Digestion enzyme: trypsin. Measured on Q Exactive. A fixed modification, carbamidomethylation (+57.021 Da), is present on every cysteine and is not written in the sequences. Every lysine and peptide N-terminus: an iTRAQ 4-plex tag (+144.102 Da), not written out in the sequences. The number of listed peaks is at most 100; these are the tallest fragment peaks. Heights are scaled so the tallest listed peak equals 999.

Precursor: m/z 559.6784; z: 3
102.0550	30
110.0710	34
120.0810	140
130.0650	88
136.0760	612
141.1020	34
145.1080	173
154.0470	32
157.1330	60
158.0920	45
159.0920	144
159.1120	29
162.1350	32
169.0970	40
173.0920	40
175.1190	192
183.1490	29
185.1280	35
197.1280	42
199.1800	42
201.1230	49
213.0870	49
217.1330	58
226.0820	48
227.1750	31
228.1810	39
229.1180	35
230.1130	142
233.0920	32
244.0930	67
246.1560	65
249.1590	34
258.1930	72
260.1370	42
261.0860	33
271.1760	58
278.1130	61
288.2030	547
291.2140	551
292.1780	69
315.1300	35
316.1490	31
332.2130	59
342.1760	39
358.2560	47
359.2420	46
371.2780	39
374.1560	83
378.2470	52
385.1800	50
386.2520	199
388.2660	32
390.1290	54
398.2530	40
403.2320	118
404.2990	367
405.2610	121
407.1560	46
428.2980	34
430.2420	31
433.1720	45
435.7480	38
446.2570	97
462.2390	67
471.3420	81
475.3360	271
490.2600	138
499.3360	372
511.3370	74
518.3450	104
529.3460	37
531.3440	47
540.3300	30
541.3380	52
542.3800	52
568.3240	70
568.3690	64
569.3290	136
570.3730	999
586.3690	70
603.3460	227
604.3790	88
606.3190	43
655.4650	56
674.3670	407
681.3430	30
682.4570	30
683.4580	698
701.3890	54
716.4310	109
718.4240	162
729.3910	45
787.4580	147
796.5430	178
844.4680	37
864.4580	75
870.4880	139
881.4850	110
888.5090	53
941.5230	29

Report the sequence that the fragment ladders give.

The precursor's neutral mass is 1676.013 Da, given m/z 559.6784 and charge 3+.

y series, reading in from the C-terminus, initial value water plus a proton (19.018):
y1 291.2140: +272.1962 = K(+144.10)
y2 404.2990: +113.0850 = L/I
y3 475.3360: +71.0370 = A
y4 604.3790: +129.0430 = E
y5 718.4240: +114.0450 = N
y6 881.4850: +163.0610 = Y
Between the last y ion and the whole peptide (MH+): 795.54 = an unassigned stretch

From a start of one proton (1.007), the b ions read from the N-terminal end:
b1 258.1930: +257.1857 = L/I with the terminal +144.10
b? 386.2520: +128.0590 = a gap (could be Q, or A + G, in either order)
b? 499.3360: +113.0840 = L/I
b? 570.3730: +71.0370 = A
b? 683.4580: +113.0850 = L/I
b? 796.5430: +113.0850 = L/I

Together the steps give L(128.0590 Da)LALLYNEALK, with each open stretch written as its mass. L stands for leucine or isoleucine, which have the same mass.

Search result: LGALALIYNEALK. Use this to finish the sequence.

Gap 128.0590 -> GA (128.059)
Calculated mass 1676.012 Da; observed 1676.013 Da.

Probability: 99%
Labelled peaks: 102.0550 = imm E, 136.0760 = imm Y, 145.1080 = whole tag, 157.1330 = int. AL-28, 185.1280 = int. AL, 199.1800 = int. LI-28, 226.0820 = int. NE-18, 227.1750 = int. LI, 244.0930 = int. NE, 258.1930 = b1, 278.1130 = int. YN, 291.2140 = y1, 315.1300 = int. NEA, 358.2560 = a3, 386.2520 = b3, 404.2990 = y2, 407.1560 = int. YNE, 471.3420 = a4, 475.3360 = y3, 499.3360 = b4, 542.3800 = a5, 570.3730 = b5, 586.3690 = y4-18, 604.3790 = y4, 655.4650 = a6, 683.4580 = b6, 701.3890 = y5-17, 718.4240 = y5, 796.5430 = b7, 864.4580 = y6-17, 881.4850 = y6